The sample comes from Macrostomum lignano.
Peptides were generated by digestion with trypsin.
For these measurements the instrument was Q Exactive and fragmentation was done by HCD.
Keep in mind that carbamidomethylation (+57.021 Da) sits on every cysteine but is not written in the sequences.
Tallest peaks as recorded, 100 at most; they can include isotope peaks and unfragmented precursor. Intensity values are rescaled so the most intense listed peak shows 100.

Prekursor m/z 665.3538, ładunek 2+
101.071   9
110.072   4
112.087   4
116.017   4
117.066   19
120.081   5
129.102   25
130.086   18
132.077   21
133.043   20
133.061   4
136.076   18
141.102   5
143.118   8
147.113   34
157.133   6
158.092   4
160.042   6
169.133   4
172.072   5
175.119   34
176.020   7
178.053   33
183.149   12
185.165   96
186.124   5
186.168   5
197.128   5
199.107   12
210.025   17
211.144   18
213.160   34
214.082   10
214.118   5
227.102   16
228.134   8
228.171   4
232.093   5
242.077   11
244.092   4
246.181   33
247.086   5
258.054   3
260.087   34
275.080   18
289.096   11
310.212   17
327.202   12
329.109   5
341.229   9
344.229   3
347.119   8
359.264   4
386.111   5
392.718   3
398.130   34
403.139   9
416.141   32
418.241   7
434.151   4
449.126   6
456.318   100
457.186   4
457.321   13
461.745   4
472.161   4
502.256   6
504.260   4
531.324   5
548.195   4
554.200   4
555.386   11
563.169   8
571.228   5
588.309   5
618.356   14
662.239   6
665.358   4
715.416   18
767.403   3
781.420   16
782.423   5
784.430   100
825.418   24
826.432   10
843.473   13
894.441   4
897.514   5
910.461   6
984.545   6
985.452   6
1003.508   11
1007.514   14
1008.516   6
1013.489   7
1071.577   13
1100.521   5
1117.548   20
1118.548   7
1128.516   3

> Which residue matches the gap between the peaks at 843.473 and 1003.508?
The observed gap, 160.035, agrees with the residue mass of cysteine (C) with carbamidomethylation, 160.031.

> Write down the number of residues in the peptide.
Peptide length = 11 residues.

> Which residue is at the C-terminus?
Lysine (K)

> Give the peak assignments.
- 147.113: y1 +K
- 246.181: y2 +V
- 359.264: y3 +I
- 456.318: y4 +P
- 555.386: y5 +V
- 715.416: y6 +C
- 843.473: y7 +Q
- 1003.508: y8 +C
- 502.256: y8^2
- 1117.548: y9 +N
- 213.160: b2 +LV
- 327.202: b3 +N
- 129.102: y1-18
- 130.086: y1-17
- 228.171: y2-18
- 1100.521: y9-17
- 185.165: a2
- 665.358: precursor^2
- 310.212: int VPI
- 403.139: int NCQ
- 449.126: int CQC
- 548.195: int CQCV
- 563.169: int NCQC
- 101.071: imm Q
- 133.043: imm C(cam)
- 186.168: a2 iso1
- 457.321: y4 iso1
- 1118.548: y9 iso1

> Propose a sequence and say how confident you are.
LVNCQCVPIVK, 99%
Probable co-eluting peptide: AIRPTGGGDCPEYSLSGVR (3+, m/z 664.66): y1 175.119, b3 341.229, y4 418.241, y5 531.324, y6 618.356, y7 781.420, b9 825.418, y8 910.461, b10 985.452, y9 1007.514